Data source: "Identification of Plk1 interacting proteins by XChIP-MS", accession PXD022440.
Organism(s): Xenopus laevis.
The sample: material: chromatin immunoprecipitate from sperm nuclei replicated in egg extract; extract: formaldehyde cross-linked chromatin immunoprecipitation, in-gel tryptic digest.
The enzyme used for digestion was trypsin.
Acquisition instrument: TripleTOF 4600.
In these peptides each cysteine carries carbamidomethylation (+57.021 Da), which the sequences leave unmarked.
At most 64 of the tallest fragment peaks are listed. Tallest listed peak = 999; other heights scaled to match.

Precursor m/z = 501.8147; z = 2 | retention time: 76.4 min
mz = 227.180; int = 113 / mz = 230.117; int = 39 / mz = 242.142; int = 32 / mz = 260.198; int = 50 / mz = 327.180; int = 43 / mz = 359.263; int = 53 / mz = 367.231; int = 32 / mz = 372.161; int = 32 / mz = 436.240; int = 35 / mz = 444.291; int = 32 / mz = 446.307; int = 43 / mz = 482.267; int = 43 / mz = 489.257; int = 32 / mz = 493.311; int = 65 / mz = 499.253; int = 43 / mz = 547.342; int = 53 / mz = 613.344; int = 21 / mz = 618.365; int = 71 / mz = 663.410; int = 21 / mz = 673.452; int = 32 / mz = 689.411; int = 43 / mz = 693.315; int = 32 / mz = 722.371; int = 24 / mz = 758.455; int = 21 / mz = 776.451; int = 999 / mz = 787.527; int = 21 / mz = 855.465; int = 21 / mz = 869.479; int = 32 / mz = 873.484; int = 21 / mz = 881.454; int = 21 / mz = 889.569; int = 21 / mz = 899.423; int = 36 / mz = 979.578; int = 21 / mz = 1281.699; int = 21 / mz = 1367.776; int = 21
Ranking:
* LISAATSVLK | 0.99
Precursor mass error: +2.7 ppm
Intensity explained: 61%
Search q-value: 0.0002
Source protein: Cyclin-C (ccnc, Q4KLA0)
Protein positions: 108-117
Species: Xenopus laevis
Stretches of unproven order: T6-S7, L9-K10
Fragment ions:
mz = 227.180; int = 113; id = b2 / mz = 230.117; int = 39; id = unassigned / mz = 242.142; int = 32; id = unassigned / mz = 260.198; int = 50; id = y2 / mz = 327.180; int = 43; id = unassigned / mz = 359.263; int = 53; id = y3 / mz = 367.231; int = 32; id = b4-H2O / mz = 372.161; int = 32; id = unassigned / mz = 436.240; int = 35; id = unassigned / mz = 444.291; int = 32; id = unassigned / mz = 446.307; int = 43; id = unassigned / mz = 482.267; int = 43; id = unassigned / mz = 489.257; int = 32; id = unassigned / mz = 493.311; int = 65; id = unassigned / mz = 499.253; int = 43; id = unassigned / mz = 547.342; int = 53; id = y5 / mz = 613.344; int = 21; id = unassigned / mz = 618.365; int = 71; id = unassigned / mz = 663.410; int = 21; id = unassigned / mz = 673.452; int = 32; id = unassigned / mz = 689.411; int = 43; id = y7 / mz = 693.315; int = 32; id = unassigned / mz = 722.371; int = 24; id = unassigned / mz = 758.455; int = 21; id = y8-H2O / mz = 776.451; int = 999; id = y8 / mz = 787.527; int = 21; id = unassigned / mz = 855.465; int = 21; id = unassigned / mz = 869.479; int = 32; id = unassigned / mz = 873.484; int = 21; id = unassigned / mz = 881.454; int = 21; id = unassigned / mz = 889.569; int = 21; id = unassigned / mz = 899.423; int = 36; id = unassigned / mz = 979.578; int = 21; id = unassigned / mz = 1281.699; int = 21; id = unassigned / mz = 1367.776; int = 21; id = unassigned